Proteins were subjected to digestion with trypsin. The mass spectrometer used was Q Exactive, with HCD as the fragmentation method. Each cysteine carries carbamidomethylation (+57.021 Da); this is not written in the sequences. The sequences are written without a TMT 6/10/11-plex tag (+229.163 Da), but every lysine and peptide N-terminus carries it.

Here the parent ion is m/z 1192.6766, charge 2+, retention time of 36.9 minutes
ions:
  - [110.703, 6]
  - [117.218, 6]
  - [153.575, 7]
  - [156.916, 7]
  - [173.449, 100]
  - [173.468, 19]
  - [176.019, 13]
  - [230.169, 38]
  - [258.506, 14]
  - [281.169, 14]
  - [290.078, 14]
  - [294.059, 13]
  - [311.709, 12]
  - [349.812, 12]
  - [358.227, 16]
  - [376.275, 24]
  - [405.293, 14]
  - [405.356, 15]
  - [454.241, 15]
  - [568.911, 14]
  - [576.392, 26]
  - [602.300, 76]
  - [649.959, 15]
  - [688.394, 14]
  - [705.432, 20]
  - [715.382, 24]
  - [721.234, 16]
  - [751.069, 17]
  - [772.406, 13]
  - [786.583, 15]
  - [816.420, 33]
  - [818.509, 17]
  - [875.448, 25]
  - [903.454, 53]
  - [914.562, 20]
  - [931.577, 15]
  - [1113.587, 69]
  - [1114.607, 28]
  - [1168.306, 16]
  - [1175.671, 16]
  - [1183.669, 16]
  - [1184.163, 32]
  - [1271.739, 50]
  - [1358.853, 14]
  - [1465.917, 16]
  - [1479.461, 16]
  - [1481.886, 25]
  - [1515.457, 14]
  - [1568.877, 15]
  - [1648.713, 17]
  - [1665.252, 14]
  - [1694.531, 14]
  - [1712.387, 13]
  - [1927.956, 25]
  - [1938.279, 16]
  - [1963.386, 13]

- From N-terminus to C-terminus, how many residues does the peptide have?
  17 residues.

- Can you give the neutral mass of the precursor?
  Applying (m/z − 1.00728) × 2 yields 2383.339 Da.

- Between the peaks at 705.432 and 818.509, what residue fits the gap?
  Gap: 113.077 | Match: leucine or isoleucine (L/I) | Residue mass: 113.084

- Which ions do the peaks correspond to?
  376.275 is y1 +K, 576.392 is y3 +SL, 705.432 is y4 +E, 818.509 is y5 +I, 1271.739 is y9, 1481.886 is y11 +PL, 358.227 is b1 +Q, 602.300 is b3 +ED, 715.382 is b4 +L, 816.420 is b5 +T, 903.454 is b6 +S, 1113.587 is b8 +PL, 914.562 is y6-NH3, 1183.669 is parent-H2O++, 1184.163 is parent-NH3++, 454.241 is int LPGW, 230.169 is cleaved tag

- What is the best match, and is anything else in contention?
  * QEDLTSPLPGWIIESLK (prob. 0.99)

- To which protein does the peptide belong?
  F17A17.37 protein (ATHA2-1, Q9SFB1), residues 221 to 237.